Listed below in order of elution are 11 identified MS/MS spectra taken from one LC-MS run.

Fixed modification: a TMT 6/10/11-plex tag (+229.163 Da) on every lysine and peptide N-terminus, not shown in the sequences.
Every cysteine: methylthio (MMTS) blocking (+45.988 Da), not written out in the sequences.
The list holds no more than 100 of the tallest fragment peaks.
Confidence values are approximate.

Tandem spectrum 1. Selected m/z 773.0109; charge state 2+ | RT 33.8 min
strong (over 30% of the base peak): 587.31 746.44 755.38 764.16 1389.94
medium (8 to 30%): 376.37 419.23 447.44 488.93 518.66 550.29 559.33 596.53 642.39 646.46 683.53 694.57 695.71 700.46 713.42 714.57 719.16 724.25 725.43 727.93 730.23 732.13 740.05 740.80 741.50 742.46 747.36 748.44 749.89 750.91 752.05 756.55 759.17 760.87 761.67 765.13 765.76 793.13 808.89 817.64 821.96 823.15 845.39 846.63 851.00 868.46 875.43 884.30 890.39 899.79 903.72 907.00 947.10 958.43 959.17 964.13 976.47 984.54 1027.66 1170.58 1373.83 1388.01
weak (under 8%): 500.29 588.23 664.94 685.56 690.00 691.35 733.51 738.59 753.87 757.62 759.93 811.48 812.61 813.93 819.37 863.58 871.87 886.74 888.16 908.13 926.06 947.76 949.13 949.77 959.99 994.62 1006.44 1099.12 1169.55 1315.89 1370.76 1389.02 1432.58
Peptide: KIAQQAAK
Conf.: 95%
Elemental formula: C61[13C]12H128N15[15N]3O17; Calculated mass: 1544.0018 Da; Intensity explained: 16%; Neutral mass: 1544.007 Da; Order taken from the database: A3-Q4
Fragment annotation: y3-H2O at 500.29, a1 at 559.33, b1 at 587.31, b1+i at 588.23, y4 at 646.46, b2 at 700.46, precursor-H2O²⁺ at 764.16, y6 at 845.39, y7 at 958.43, b5 at 1027.66, b7 at 1169.55

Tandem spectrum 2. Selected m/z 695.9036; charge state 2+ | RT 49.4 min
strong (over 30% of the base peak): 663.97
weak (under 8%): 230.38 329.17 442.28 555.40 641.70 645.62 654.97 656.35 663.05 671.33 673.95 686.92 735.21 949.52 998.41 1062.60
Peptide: VILTPM(ox)TAGSR
Conf.: 90%
Elemental formula: C57[13C]4H108N15[15N]O18S; Calculated mass: 1389.7853 Da; Intensity explained: 9%; Neutral mass: 1389.793 Da; Order taken from the database: T4-R11
Fragment annotation: b1 at 329.17, b2 at 442.28, b3 at 555.40, precursor-H2O²⁺ at 686.92, y10 at 1062.60

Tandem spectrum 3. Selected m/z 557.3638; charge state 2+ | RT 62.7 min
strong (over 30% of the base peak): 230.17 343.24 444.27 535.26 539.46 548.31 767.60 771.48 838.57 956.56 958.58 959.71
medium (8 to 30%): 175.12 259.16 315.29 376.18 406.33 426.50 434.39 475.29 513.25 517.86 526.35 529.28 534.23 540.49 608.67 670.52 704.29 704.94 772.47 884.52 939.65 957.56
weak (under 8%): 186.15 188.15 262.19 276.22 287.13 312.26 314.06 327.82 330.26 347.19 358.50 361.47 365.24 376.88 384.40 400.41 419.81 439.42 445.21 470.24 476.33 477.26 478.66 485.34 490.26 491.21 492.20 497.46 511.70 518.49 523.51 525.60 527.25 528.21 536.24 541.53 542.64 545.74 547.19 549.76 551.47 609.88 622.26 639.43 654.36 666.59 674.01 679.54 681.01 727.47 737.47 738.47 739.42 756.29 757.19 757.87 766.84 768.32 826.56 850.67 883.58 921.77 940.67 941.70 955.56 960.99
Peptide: ITIPIATR
Conf.: 98%
Elemental formula: C48[13C]4H93N12[15N]O13; Calculated mass: 1112.7120 Da; Intensity explained: 40%; Neutral mass: 1112.713 Da; Order taken from the database: I3-P4
Fragment annotation: y1 at 175.12, y2-NH3 at 259.16, y2 at 276.22, a1 at 315.29, b1 at 343.24, y3 at 347.19, b2 at 444.27, b2+i at 445.21, a3 at 529.28, b3-H2O at 539.46, b3-H2O+i at 540.49, precursor-H2O²⁺ at 548.31, b4 at 654.36, y6 at 670.52, b5 at 767.60, y7 at 771.48, y7+i at 772.47, b6 at 838.57, b7 at 939.65, b7+i at 940.67

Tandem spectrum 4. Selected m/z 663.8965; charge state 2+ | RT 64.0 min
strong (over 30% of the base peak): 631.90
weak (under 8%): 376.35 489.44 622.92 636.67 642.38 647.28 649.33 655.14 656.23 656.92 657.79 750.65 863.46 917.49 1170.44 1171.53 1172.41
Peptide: SM(ox)LNFLK
Conf.: 90%
Elemental formula: C55[13C]8H105N11[15N]2O15S; Calculated mass: 1325.7783 Da; Intensity explained: 5%; Neutral mass: 1325.778 Da; Order taken from the database: S1-F5
Fragment annotation: y1 at 376.35, y2 at 489.44, precursor-H2O²⁺ at 655.14

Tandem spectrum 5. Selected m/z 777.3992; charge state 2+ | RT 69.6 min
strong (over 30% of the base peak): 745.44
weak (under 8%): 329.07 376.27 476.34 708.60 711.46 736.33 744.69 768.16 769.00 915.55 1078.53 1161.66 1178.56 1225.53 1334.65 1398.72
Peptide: VM(ox)YGFCSVK
Conf.: 90%
Elemental formula: C64[13C]8H114N12[15N]2O17S3; Calculated mass: 1552.7858 Da; Intensity explained: 3%; Neutral mass: 1552.784 Da; Order taken from the database: V1-M2, Y3-V8
Fragment annotation: y1 at 376.27, b2 at 476.34, b8 at 1178.56

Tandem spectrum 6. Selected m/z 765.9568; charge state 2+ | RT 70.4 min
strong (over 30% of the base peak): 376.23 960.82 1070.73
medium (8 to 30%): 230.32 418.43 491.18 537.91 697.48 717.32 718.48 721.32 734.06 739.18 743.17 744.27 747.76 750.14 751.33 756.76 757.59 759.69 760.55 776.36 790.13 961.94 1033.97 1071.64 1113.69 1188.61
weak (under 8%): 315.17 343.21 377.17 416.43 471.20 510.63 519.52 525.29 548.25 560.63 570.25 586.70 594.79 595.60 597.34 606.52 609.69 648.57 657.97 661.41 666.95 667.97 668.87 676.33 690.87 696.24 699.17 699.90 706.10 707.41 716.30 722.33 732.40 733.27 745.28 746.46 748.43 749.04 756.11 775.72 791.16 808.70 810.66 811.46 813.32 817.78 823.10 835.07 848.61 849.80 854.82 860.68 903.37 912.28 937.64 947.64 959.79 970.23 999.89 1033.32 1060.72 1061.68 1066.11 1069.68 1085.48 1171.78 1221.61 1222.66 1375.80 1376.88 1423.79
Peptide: IQLLISTDATAR
Conf.: 90%
Elemental formula: C64[13C]4H120N17[15N]O21; Calculated mass: 1529.8980 Da; Intensity explained: 12%; Neutral mass: 1529.899 Da; Order taken from the database: Q2-L4, S6-D8, A9-R12
Fragment annotation: a1 at 315.17, b1 at 343.21, y11²⁺ at 594.79, b4 at 697.48, y7 at 721.32, y7+i at 722.33, precursor-H2O²⁺ at 756.76, b5 at 810.66, b5+i at 811.46, b8 at 1113.69, y11 at 1188.61

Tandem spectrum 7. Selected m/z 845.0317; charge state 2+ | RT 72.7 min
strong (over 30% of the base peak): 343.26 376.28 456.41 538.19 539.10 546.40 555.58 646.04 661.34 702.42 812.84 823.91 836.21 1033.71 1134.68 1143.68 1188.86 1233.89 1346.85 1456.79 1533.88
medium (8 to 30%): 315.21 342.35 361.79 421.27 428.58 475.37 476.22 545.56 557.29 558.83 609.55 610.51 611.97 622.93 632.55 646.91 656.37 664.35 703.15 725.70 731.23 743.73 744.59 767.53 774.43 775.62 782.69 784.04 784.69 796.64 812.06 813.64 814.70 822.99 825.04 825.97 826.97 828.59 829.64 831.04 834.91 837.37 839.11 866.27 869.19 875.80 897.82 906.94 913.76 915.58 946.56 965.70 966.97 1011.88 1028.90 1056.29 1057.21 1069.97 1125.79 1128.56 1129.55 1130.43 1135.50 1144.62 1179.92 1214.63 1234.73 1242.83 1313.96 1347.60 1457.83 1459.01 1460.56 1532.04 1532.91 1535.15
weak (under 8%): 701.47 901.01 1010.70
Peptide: LIVTSATLDAVK
Conf.: 99%
Elemental formula: C71[13C]8H139N15[15N]2O22; Calculated mass: 1688.0490 Da; Intensity explained: 39%; Neutral mass: 1688.049 Da; Order taken from the database: A6-T7
Fragment annotation: a1 at 315.21, b1 at 343.26, y1 at 376.28, b2 at 456.41, y2 at 475.37, y2+i at 476.22, y3 at 546.40, b3 at 555.58, b4 at 656.37, y4 at 661.34, y5 at 774.43, precursor-H2O²⁺ at 836.21, b7 at 915.58, y7 at 946.56, b8-H2O at 1010.70, y8 at 1033.71, b9-H2O at 1125.79, y9 at 1134.68, y9+i at 1135.50, b9 at 1143.68, b9+i at 1144.62, y10 at 1233.89, y10+i at 1234.73, y11 at 1346.85

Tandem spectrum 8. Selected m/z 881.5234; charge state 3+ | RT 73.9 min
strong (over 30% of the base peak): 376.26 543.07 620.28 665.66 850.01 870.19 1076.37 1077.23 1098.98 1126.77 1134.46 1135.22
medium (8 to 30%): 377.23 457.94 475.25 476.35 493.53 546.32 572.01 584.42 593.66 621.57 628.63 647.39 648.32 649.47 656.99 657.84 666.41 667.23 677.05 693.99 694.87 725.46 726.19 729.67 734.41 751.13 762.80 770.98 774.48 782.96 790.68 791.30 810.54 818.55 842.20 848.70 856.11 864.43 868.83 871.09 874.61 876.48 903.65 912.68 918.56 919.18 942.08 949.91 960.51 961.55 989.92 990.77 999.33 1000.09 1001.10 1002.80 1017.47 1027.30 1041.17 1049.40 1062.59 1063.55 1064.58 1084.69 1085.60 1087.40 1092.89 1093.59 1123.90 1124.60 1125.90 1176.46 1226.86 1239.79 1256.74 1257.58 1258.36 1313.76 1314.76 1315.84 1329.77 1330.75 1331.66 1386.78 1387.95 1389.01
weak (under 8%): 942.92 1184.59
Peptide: LSGTVGVAAVTAGPGLTNTVTAVK
Conf.: 90%
Elemental formula: C111[13C]8H206N28[15N]2O36; Calculated mass: 2641.5420 Da; Intensity explained: 25%; Neutral mass: 2641.548 Da; Order taken from the database: L1-V10, P14-G15, N18-V20
Fragment annotation: y1 at 376.26, y1+i at 377.23, y2 at 475.25, b10²⁺ at 543.07, y3 at 546.32, y4 at 647.39, y11²⁺ at 665.66, y12²⁺ at 693.99, y13²⁺ at 729.67, b15²⁺ at 734.41, b16²⁺ at 791.30, y7 at 961.55, b21²⁺ at 1049.40, y8 at 1062.59, y8+i at 1063.55, b10 or b22²⁺ at 1084.69, b23²⁺ at 1134.46, b12 at 1256.74, b12+i at 1257.58, b13 at 1313.76, y11 at 1329.77, y12 at 1386.78

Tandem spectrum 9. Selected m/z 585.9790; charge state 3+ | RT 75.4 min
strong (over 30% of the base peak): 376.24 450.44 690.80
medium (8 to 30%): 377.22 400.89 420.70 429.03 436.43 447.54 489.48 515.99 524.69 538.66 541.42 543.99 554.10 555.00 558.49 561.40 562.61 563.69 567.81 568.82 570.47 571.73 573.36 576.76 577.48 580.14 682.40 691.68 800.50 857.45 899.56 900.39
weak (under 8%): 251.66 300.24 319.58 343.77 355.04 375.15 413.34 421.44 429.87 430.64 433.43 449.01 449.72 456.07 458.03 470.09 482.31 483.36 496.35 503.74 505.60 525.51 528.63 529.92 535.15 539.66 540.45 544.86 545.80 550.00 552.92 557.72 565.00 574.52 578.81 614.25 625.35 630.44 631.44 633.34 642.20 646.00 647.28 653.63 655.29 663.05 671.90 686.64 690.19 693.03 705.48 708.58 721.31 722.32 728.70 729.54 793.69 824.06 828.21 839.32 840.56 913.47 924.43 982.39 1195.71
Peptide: TELLNVCM(ox)NAK
Conf.: 99%
Elemental formula: C68[13C]8H132N16[15N]2O22S3; Calculated mass: 1754.9135 Da; Intensity explained: 38%; Neutral mass: 1754.915 Da; Order taken from the database: T1-L3, L4-N5, N9-A10
Fragment annotation: y1 at 376.24, y1+i at 377.22, b5²⁺ at 400.89, y5²⁺ at 429.03, b6²⁺ at 450.44, b7-H2O²⁺ at 515.99, b7²⁺ at 524.69, y3 at 561.40, b3 at 573.36, precursor-H2O³⁺ at 580.14, b10²⁺ at 690.80, b5 at 800.50, y5 at 857.45, b6 at 899.56, b6+i at 900.39, b8 at 1195.71

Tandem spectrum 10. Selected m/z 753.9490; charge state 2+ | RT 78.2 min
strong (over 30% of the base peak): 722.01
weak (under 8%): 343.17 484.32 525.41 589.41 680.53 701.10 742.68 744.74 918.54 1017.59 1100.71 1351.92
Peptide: LM(ox)VPVTVVFTR
Conf.: 90%
Elemental formula: C67[13C]4H120N15[15N]O17S; Calculated mass: 1505.8843 Da; Intensity explained: 89%; Neutral mass: 1505.883 Da; Order taken from the database: L1-V3, P4-V5, T6-R11
Fragment annotation: b3 at 589.41, y6 at 722.01, y8 at 918.54

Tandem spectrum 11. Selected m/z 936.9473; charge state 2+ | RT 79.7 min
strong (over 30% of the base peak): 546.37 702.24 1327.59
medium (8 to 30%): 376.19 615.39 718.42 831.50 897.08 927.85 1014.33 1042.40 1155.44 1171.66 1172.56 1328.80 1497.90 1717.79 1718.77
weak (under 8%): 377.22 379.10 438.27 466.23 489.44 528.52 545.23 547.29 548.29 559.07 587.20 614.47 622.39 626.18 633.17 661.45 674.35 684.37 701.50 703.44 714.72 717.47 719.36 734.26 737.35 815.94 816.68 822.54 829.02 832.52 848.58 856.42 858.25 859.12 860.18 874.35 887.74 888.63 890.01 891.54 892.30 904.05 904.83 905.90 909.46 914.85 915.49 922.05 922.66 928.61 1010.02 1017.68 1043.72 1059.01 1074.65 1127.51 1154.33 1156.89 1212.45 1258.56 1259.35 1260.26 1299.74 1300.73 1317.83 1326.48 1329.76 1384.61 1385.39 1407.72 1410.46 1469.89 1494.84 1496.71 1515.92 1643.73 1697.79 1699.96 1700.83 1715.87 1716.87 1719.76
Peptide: CSCSPGWIGDGIK
Conf.: 99%
Elemental formula: C74[13C]8H131N17[15N]2O22S4; Calculated mass: 1871.8808 Da; Intensity explained: 70%; Neutral mass: 1871.880 Da; Order taken from the database: none
Fragment annotation: y1 at 376.19, y1+i at 377.22, b1 at 379.10, b2 at 466.23, y2 at 489.44, y3 at 546.37, y3+i at 547.29, a3 at 587.20, b3 at 615.39, y4 at 661.45, a4 at 674.35, b4 at 702.24, b4+i at 703.44, y5 at 718.42, y5+i at 719.36, y6 at 831.50, y6+i at 832.52, b6 at 856.42, precursor-H2O²⁺ at 927.85, a7 at 1014.33, y7 at 1017.68, b7 at 1042.40, y8 at 1074.65, b8 at 1155.44, y9 at 1171.66, y9+i at 1172.56, y10 at 1258.56, b10 at 1327.59, b11 at 1384.61, y11 at 1407.72, y12 at 1494.84

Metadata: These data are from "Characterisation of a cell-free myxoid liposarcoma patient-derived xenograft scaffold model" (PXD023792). This sample is of Homo sapiens origin. The study builds a cell-free 3D model of myxoid liposarcoma by decellularising patient-derived xenograft tumours grown in nude mice. Mass spectrometry characterised the protein composition of the scaffolds (four replicates), which were then repopulated with sarcoma cells with or without FUS::DDIT3 expression and studied by RNA sequencing. Conditions of this sample: material: decellularised tumour scaffold; clinical group: myxoid liposarcoma. Protease used: trypsin. The peptide ions were fragmented by CID; the mass spectrometer was Orbitrap Fusion. The fragment scans are low resolution (about ±0.5 m/z).